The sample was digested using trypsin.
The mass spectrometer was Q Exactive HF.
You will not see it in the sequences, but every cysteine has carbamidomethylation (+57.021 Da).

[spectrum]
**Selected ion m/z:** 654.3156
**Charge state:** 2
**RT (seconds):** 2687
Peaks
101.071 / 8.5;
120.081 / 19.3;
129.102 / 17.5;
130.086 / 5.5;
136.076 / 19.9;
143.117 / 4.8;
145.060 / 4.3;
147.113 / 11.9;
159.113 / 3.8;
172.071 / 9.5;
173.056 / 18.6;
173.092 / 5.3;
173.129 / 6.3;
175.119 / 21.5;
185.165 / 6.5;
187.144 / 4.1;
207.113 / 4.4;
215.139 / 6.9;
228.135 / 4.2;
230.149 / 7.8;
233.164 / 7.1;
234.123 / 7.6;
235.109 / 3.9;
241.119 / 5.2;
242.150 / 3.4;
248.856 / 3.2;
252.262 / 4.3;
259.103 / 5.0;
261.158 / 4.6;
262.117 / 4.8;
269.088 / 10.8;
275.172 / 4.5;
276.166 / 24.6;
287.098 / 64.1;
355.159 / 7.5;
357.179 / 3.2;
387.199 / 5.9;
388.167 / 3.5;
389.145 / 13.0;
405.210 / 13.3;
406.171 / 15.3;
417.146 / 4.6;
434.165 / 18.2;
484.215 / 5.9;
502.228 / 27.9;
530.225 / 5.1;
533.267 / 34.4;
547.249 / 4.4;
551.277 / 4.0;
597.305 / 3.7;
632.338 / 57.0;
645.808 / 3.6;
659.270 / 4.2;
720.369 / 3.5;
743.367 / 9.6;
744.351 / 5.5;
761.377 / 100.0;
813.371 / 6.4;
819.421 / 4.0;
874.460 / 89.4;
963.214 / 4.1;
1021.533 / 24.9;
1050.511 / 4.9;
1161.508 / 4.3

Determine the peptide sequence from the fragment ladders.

Given a precursor m/z of 654.3156 and a charge of 2+, the neutral mass equals 1306.617 Da.

Stepping through the y ions from the C-terminus, beginning from water plus a proton (19.018):
y1 175.119: +156.101 = R
y2 276.166: +101.047 = T
y3 405.210: +129.044 = E
y4 533.267: +128.057 = Q
y5 632.338: +99.071 = V
y6 761.377: +129.039 = E
y7 874.460: +113.083 = L/I
y8 1021.533: +147.073 = F
Gap between the last y ion and the whole peptide (MH+): 286.09 = an open gap

From a start of one proton (1.007), the b ions read from the N-terminal end:
b2 173.056: +172.049 = a gap that may be D + G (this step gives no order)
b3 287.098: +114.042 = N
b4 434.165: +147.067 = F
b5 547.249: +113.084 = L/I

Together the steps give {172.049}NFLEVQETR, with each open stretch written as its mass. Leu and Ile weigh the same, so both are written L.

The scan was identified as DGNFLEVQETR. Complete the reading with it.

172.049 = DG (calculated 172.048)
Calculated mass 1306.615 Da; observed 1306.617 Da.

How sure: 0.99
Ions assigned:
- 761.38: y6
- 874.46: y7
- 287.10: b3
- 632.34: y5
- 533.27: y4
- 1021.53: y8
- 276.17: y2
- 175.12: y1
- 120.08: immonium F
- 173.06: b2
- 434.17: b4
- 406.17: a4
- 405.21: y3
- 269.09: b3-H2O
- 743.37: y6-H2O
- 172.07: internal GN
- 101.07: immonium Q
- 234.12: internal NF-CO
- 233.16: internal FL-CO
- 387.20: y3-H2O
- 744.35: y6-NH3
- 530.23: b5-NH3
- 259.10: a3
- 262.12: internal NF
- 261.16: internal FL
- 547.25: b5
- 145.06: a2
- 659.27: b6-NH3
- 228.14: internal VQ
- 357.18: internal EVQ